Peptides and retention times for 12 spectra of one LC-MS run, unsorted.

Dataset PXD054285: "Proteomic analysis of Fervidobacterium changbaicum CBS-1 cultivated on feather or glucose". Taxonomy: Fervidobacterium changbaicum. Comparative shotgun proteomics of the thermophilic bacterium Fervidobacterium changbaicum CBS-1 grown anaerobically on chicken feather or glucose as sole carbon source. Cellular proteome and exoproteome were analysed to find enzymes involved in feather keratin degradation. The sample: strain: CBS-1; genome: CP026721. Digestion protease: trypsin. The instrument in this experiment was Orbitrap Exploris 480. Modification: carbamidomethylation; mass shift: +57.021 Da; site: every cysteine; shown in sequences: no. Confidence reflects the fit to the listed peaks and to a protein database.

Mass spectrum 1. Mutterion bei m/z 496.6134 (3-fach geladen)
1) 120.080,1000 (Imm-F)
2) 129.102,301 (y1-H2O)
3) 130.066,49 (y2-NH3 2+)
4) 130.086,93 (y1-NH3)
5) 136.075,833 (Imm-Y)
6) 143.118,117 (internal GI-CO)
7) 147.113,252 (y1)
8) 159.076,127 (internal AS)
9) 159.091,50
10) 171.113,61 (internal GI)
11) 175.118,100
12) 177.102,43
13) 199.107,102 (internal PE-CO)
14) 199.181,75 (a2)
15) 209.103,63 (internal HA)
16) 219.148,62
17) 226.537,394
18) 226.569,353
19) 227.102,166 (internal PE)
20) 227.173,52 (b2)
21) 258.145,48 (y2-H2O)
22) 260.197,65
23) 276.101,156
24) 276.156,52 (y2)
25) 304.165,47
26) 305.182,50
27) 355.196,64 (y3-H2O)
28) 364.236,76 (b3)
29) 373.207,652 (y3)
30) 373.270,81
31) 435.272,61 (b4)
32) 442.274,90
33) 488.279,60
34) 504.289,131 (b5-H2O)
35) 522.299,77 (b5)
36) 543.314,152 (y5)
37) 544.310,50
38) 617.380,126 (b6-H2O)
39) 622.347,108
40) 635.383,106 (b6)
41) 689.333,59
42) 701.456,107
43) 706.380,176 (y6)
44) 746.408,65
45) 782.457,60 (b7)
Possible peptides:
1. IIHASLFYGIPEK (0.99)
tR = 66.9 min

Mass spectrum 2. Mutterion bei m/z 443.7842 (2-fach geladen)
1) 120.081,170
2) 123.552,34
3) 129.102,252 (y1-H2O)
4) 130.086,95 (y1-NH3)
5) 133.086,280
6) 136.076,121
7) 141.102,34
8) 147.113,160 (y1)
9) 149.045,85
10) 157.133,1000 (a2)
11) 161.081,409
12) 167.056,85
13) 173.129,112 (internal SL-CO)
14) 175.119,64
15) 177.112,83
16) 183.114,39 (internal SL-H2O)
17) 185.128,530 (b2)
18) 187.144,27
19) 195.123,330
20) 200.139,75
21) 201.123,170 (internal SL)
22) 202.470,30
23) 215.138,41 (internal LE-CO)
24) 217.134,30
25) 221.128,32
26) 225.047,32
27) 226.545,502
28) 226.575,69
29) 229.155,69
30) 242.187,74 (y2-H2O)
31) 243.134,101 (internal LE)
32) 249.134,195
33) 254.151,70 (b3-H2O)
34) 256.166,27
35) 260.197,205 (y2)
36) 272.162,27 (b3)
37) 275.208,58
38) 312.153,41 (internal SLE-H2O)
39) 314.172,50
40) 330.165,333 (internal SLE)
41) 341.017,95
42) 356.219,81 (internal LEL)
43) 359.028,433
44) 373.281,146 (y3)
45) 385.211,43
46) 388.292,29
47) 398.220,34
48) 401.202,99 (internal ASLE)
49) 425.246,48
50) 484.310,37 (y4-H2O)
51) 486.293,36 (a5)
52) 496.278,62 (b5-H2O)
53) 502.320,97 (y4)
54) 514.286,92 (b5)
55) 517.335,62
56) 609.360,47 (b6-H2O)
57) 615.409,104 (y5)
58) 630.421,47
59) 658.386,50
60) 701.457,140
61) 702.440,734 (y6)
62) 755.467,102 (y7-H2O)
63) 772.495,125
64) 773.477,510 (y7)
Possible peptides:
1. LASLELLK (0.99)
tR = 66.1 min

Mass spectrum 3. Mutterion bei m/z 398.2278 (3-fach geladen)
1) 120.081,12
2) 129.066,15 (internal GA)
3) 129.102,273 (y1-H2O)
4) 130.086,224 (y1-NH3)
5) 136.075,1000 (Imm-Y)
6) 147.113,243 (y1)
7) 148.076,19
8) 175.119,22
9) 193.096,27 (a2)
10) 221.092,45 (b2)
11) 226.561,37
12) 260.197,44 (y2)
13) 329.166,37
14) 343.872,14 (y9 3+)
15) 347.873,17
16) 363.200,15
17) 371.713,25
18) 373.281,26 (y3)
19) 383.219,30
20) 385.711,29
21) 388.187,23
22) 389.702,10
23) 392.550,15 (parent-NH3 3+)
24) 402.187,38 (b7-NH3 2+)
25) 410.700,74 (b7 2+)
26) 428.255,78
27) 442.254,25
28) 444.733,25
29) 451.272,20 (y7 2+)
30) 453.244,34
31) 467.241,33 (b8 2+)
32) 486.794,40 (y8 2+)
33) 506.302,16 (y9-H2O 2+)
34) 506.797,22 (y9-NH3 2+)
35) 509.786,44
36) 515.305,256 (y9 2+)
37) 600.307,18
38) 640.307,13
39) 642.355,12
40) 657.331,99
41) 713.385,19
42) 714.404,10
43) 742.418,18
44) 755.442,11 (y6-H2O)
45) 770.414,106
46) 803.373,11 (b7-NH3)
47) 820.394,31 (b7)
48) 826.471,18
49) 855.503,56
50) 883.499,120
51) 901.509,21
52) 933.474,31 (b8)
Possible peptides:
1. YGAKREDLLK (0.99)
tR = 18.7 min

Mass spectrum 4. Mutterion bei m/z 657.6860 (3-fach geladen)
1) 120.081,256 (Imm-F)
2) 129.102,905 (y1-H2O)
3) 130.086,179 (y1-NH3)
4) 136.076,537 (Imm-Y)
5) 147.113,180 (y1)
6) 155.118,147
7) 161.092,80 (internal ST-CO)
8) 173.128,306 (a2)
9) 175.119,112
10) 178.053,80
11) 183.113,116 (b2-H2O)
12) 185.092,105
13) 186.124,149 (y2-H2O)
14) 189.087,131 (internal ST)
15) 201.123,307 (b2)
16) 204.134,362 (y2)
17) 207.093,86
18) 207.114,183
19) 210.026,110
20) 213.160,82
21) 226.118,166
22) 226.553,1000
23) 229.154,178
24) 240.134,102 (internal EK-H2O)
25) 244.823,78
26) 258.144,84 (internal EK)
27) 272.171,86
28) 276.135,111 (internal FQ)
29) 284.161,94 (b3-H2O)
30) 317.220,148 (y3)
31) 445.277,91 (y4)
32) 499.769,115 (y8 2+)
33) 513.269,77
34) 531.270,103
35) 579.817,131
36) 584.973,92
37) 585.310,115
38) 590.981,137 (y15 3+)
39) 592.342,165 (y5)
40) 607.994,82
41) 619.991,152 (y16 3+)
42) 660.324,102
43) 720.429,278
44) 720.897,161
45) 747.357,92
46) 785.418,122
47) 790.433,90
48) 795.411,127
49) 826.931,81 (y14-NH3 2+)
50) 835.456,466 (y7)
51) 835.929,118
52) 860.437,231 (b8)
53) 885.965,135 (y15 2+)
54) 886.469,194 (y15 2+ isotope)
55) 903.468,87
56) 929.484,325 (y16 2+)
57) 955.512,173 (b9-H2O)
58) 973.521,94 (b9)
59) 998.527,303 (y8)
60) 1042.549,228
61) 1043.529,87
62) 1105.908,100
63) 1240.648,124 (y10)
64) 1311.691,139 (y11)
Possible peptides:
1. LSTTEKAEIYDKFQIGK (0.99)
tR = 51.9 min

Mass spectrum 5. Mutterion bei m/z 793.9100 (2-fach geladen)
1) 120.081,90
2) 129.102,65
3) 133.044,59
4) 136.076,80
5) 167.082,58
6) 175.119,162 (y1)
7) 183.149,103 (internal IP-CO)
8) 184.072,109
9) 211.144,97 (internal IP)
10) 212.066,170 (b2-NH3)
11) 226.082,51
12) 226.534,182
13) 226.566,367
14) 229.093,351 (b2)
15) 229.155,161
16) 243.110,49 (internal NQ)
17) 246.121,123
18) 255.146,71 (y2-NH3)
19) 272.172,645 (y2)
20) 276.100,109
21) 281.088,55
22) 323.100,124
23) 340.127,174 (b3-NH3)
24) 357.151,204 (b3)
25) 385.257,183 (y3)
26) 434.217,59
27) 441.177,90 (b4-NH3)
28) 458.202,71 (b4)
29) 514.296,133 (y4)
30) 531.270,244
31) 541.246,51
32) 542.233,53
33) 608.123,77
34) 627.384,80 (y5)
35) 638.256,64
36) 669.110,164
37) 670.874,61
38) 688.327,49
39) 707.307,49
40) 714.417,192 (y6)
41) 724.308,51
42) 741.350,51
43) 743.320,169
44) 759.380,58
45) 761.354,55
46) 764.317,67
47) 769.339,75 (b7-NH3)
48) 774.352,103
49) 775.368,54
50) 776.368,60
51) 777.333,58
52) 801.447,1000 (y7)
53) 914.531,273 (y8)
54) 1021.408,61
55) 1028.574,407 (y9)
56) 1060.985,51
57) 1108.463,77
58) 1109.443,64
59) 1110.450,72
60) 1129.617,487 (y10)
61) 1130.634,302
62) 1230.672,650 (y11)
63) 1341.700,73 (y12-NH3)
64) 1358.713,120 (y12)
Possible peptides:
1. NNQTTNISSIEIPR (0.99)
tR = 57.7 min

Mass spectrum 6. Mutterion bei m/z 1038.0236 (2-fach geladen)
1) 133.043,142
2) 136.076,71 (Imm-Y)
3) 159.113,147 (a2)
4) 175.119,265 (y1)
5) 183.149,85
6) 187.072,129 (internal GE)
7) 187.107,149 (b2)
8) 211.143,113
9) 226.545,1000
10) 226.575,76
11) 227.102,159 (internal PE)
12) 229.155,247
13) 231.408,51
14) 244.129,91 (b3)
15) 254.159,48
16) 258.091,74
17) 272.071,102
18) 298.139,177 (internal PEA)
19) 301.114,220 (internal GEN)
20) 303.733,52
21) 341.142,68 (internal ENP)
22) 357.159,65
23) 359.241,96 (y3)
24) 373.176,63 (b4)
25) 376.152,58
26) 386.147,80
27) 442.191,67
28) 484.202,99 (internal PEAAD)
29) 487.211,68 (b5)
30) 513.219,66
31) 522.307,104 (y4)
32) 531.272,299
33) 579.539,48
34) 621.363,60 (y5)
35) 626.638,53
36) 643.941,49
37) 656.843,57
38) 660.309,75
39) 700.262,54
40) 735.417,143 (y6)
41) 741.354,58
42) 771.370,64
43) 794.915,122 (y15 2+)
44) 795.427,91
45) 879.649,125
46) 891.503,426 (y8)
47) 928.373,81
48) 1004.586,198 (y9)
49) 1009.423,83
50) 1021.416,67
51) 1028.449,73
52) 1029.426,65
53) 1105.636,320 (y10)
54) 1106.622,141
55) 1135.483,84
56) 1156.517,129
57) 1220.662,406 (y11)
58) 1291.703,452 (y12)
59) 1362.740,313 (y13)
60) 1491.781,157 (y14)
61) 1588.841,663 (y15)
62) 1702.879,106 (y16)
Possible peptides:
1. SVGENPEAADTLGVNVYAIR (0.99)
tR = 76.0 min

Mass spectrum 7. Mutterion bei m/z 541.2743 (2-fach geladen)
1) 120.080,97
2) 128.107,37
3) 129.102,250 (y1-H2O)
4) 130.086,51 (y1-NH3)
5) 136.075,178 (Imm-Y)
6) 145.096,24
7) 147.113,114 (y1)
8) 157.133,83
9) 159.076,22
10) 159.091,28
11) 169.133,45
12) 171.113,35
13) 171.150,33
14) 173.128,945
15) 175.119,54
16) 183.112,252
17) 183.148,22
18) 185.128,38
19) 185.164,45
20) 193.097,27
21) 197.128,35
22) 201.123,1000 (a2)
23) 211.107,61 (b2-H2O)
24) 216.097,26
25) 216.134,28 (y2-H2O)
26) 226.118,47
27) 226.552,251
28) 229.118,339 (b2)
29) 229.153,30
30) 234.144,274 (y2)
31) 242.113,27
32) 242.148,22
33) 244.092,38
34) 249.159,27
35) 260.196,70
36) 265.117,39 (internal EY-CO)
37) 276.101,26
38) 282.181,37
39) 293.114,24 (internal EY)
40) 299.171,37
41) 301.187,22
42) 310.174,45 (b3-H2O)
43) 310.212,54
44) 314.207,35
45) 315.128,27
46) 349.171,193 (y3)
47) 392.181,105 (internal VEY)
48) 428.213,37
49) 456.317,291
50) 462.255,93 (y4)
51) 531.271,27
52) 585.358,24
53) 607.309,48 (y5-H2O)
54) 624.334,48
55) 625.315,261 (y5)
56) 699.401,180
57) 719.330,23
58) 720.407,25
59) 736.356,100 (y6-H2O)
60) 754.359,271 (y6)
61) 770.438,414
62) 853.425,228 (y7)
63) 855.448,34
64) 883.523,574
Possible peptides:
1. EVVEYLDSK (0.99)
tR = 44.9 min

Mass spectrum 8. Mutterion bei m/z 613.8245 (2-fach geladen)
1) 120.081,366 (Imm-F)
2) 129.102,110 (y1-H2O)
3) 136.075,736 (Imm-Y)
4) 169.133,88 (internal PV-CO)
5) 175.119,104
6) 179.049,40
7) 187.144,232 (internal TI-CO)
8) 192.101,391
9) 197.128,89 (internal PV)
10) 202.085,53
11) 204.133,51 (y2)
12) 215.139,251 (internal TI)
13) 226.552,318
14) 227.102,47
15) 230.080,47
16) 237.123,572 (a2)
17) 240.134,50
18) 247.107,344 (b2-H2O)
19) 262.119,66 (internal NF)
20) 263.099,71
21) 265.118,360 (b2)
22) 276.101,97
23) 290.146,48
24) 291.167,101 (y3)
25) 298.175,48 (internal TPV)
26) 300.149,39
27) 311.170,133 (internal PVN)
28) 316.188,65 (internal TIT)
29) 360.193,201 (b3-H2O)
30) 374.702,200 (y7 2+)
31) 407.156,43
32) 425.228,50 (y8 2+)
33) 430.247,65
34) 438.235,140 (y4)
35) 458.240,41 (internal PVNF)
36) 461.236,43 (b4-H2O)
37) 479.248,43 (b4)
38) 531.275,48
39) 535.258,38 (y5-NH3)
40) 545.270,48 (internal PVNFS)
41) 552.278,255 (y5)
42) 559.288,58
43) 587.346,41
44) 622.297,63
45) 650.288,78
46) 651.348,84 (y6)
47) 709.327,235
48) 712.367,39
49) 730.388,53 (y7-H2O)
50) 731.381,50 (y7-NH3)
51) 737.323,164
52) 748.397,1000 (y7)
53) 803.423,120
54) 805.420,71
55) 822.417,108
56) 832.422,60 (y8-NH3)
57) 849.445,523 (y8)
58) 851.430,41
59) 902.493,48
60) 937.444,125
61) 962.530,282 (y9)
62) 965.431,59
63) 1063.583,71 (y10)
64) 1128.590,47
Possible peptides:
1. YTITPVNFSGK (0.99)
Likely interfering peptide: KEPPM[+15.9949]LPEVSEVDVVR/3 at m/z 613.99, with y1 175.119, b6 712.367, y7 803.423, y8 902.493, y10 1128.590
tR = 60.9 min

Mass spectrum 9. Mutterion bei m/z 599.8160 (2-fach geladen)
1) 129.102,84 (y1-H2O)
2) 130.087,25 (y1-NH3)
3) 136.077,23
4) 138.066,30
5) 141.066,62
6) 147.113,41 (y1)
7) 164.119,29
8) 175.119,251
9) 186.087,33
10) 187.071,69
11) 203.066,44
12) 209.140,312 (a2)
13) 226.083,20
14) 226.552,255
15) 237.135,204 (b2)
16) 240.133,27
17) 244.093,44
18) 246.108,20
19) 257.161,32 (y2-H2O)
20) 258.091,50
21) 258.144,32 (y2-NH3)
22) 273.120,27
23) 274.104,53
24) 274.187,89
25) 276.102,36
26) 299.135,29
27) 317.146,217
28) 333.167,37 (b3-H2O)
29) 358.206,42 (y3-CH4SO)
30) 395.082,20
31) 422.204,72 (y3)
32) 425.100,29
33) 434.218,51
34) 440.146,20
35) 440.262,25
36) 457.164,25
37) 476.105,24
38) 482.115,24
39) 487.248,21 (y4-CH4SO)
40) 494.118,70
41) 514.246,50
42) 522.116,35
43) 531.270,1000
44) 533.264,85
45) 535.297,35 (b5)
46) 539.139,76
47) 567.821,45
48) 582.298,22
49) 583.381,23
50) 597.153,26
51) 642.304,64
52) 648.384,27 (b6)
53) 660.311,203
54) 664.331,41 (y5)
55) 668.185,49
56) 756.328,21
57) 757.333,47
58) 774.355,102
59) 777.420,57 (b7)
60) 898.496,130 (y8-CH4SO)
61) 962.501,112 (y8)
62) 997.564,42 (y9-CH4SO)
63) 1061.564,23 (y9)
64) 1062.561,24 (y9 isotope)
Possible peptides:
1. HVNAILEM[+15.9949]QK (0.99)
tR = 21.7 min

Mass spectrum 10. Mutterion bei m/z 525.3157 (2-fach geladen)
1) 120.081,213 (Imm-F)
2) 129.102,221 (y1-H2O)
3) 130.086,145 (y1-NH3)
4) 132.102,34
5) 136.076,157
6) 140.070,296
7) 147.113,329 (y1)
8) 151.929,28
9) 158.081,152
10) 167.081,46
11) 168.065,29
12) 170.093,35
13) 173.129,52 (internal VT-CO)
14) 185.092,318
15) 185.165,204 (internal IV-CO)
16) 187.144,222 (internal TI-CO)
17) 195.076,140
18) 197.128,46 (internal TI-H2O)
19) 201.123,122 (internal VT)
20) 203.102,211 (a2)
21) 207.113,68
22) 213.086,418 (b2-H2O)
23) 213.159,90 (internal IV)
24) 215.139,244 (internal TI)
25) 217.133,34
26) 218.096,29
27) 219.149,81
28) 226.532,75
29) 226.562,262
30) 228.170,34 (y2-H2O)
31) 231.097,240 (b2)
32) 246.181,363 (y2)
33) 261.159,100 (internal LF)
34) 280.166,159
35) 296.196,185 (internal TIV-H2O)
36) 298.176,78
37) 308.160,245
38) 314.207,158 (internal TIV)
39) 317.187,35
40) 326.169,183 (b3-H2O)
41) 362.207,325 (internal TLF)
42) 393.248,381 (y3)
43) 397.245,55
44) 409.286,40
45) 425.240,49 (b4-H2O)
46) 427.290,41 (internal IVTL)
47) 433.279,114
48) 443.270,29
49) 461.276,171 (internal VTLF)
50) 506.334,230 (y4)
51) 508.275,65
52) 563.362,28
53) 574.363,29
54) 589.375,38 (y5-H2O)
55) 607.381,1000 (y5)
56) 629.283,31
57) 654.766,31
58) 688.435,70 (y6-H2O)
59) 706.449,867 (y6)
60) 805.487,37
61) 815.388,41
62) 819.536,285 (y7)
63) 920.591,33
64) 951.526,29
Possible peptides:
1. ETIVTLFVK (0.99)
tR = 81.7 min

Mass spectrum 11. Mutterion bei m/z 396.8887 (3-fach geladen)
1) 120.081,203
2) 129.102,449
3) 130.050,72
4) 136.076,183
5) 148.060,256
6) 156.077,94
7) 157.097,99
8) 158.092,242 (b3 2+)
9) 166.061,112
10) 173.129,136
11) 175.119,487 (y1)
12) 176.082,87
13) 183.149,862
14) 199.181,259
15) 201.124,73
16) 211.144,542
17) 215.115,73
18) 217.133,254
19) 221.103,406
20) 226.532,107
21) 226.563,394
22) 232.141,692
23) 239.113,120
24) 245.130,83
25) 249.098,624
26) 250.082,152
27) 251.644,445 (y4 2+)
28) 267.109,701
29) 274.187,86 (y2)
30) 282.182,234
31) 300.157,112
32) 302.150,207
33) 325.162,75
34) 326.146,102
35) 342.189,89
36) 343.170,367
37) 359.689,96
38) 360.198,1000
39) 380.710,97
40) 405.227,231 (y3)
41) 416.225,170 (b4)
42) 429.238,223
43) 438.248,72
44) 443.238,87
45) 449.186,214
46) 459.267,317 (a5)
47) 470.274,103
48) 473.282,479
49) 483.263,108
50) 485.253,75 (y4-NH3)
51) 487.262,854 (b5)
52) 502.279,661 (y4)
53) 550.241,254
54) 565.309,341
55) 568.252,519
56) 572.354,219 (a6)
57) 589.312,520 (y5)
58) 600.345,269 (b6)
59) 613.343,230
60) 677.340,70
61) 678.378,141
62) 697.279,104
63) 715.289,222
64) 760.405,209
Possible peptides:
1. RASTAISPMVR (0.99)
Likely interfering peptide: EHPFGM[+15.9949]IQGR/3 at m/z 396.53, with y2 232.141, b2 267.109, y3 360.198, y4 473.282, b5 568.252, y6 677.340, b6 715.289
tR = 24.7 min

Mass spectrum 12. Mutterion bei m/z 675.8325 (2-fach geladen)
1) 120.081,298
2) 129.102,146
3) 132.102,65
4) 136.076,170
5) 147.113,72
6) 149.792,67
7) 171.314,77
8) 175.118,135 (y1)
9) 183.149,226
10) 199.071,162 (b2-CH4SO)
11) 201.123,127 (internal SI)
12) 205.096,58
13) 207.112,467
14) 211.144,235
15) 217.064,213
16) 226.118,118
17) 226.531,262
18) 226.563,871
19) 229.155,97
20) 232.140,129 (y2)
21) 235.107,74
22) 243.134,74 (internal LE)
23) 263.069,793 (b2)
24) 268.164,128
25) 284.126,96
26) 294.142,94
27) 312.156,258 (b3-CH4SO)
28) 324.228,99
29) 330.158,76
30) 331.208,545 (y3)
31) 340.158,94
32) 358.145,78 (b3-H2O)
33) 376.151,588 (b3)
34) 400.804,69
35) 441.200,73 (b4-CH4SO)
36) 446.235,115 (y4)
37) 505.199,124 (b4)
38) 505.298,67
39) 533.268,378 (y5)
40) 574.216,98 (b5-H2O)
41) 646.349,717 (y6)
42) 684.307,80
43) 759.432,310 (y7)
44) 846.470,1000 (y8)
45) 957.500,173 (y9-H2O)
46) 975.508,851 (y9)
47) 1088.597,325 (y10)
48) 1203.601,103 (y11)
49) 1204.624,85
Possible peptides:
1. M[+15.9949]DLESILSDVGR (0.99)
tR = 86.2 min